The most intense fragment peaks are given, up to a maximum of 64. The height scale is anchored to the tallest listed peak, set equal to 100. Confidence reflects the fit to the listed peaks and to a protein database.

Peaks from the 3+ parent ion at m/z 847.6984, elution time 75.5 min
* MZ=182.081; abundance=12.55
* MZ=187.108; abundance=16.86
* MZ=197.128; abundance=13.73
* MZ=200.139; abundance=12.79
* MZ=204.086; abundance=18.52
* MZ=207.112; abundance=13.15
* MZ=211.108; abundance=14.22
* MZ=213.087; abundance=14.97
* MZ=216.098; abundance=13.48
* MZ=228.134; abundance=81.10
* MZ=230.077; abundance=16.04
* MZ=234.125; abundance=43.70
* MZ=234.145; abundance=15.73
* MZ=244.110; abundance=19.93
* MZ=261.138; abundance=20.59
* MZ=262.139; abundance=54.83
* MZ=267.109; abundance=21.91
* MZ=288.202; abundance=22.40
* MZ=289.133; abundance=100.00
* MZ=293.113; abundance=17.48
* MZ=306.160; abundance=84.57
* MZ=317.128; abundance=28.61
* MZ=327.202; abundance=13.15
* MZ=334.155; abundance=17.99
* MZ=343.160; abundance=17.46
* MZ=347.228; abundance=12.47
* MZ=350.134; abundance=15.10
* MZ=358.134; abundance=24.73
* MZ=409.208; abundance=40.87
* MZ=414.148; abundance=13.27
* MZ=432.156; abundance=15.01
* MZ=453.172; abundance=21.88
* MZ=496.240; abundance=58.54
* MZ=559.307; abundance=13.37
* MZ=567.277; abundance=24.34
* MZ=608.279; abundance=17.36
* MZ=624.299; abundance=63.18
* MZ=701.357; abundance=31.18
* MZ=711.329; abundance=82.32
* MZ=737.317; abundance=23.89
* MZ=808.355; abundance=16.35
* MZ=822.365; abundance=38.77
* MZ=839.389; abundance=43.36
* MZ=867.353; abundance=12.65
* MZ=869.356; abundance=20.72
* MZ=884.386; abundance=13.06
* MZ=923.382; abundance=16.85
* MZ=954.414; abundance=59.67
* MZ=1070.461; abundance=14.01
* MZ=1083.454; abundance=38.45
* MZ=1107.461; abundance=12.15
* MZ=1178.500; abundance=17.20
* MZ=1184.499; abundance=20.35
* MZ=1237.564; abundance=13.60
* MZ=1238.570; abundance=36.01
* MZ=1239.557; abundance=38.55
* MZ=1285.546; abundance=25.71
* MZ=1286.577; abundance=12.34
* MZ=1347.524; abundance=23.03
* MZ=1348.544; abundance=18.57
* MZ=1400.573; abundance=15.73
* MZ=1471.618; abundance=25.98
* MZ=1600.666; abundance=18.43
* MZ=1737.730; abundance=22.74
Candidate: WFDNQIHEADTTEDQSGASFDK (near certain, 99%)
Modifications: none | Precursor mass error: +0.2 ppm | Bond coverage: 16 of 21 | Neutral mass: 2540.073 Da | Order not fixed by the main ion series: W1-F2, D3-I6, D21-K22
Annotation:
216.098: internal QS
230.077: internal DN
262.139: y2
267.109: internal HE
306.160: a2
334.155: b2
350.134: internal SFD
358.134: internal DNQ
409.208: y3
453.172: internal HEAD
496.240: y4
567.277: y5
624.299: y6
711.329: y7
822.365: y8-NH3
839.389: y8
869.356: y16^2
954.414: y9
1070.461: b8
1083.454: y10
1184.499: y11
1285.546: y12
1400.573: y13
1471.618: y14
1600.666: y15
1737.730: y16

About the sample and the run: The sample was obtained from Danio rerio. Larvae lysed, TCA/acetone precipitation, urea, DTT reduction, iodoacetamide alkylation, trypsin digestion, C18 ZipTip cleanup; Easy-nLC II nanoLC on C18 column coupled to Q Exactive, data-dependent top17, 140 min gradient. Sample details: material: whole larvae; time: 6 days post fertilization. Digestion enzyme: trypsin. These spectra were measured on Q Exactive.